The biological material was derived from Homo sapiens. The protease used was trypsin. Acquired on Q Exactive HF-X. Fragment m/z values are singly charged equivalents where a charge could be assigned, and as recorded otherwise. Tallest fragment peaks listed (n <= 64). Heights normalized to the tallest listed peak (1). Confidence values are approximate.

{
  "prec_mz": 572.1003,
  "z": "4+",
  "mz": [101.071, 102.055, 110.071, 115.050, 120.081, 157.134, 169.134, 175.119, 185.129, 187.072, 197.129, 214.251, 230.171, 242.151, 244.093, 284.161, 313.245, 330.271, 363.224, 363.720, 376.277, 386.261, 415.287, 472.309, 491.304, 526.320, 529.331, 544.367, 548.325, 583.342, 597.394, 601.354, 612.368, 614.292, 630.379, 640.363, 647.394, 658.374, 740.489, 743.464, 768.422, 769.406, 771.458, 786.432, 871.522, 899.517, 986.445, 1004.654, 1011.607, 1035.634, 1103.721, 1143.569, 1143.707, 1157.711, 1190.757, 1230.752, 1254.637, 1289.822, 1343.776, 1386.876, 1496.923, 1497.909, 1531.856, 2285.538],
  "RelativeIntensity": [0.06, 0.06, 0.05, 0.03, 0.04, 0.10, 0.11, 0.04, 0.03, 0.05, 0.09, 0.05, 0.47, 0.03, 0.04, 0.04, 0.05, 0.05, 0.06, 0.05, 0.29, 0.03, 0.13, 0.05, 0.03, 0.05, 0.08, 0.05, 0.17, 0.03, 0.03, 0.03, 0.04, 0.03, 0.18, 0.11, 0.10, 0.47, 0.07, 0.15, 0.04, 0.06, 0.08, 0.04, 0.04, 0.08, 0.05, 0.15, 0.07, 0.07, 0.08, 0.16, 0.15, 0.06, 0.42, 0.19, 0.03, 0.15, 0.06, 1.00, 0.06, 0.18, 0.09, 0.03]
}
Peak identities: y1 +K[TMT6plex] at 376.277 | y2 +D at 491.304 | y3 +G at 548.325 | y4 +V at 647.394 | y5 +K[TMT6plex] at 1004.654 | y6 +V at 1103.721 | y7 +S at 1190.757 | y8 +V at 1289.822 | y9 +P at 1386.876 | y15+++ at 743.464 | b2 +GK[TMT6plex] at 415.287 | b3 +G at 472.309 | b4 +G at 529.331 | b5 +E at 658.374 | b6 +I at 771.458 | b7 +Q at 899.517 | y10-H2O at 1496.923 | y10-NH3 at 1497.909 | b5-H2O at 640.363 | a5 at 630.379 | a7 at 871.522 | GG internal at 115.050 | PV-CO internal at 169.134 | GE internal at 187.072 | PV internal at 197.129 | IQ internal at 242.151 | GGE internal at 244.093 | PVS internal at 284.161 | SVK[TMT6plex] internal at 544.367 | K[TMT6plex]GGE internal at 601.354 | PVSVK[TMT6plex] internal at 740.489 | Imm-Q at 101.071 | Imm-E at 102.055 | intact tag at 230.171
Shortlist:
1. GK[TMT6plex]GGEIQPVSVK[TMT6plex]VGDK[TMT6plex] (confidence 0.99)
PTMs: a TMT 6/10/11-plex tag on K2, a TMT 6/10/11-plex tag on K12 and a TMT 6/10/11-plex tag on K16; Calculated monoisotopic mass: 2284.3723 Da; Cleavages seen: 15 of 15; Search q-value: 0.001; From protein: 10 kDa heat shock protein, mitochondrial (HSPE1, P61604); Neutral mass: 2284.372 Da